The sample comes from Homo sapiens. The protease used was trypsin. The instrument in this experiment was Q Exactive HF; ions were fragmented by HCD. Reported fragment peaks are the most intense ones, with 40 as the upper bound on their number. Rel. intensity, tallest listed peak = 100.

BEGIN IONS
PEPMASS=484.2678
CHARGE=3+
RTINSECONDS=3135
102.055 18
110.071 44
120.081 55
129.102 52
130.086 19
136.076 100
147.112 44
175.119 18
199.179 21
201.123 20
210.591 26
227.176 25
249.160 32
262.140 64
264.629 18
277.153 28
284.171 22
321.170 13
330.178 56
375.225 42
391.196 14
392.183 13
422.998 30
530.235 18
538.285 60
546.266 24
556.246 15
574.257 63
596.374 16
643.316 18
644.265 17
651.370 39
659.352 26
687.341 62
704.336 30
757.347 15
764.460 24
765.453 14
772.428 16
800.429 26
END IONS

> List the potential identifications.
SDRNTLIIYLDK
Probability: 0.99

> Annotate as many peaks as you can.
[(147.112, "y1"), (262.140, "y2"), (375.225, "y3"), (538.285, "y4"), (651.370, "y5"), (764.460, "y6"), (574.257, "b5"), (687.341, "b6"), (800.429, "b7"), (129.102, "y1-H2O"), (130.086, "y1-NH3"), (556.246, "b5-H2O"), (546.266, "a5"), (772.428, "a7"), (199.179, "internal LI-CO"), (227.176, "internal LI"), (249.160, "internal IY-CO"), (277.153, "internal IY"), (392.183, "internal YLD"), (136.076, "imm(Y)")]

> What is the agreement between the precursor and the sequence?
Since the calculated m/z is 484.2682, the error works out to -0.8 ppm.

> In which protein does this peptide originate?
Complement C3 (C3, P01024), residues 1439 to 1450.

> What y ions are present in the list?
y1, y2, y3, y4, y5 and y6.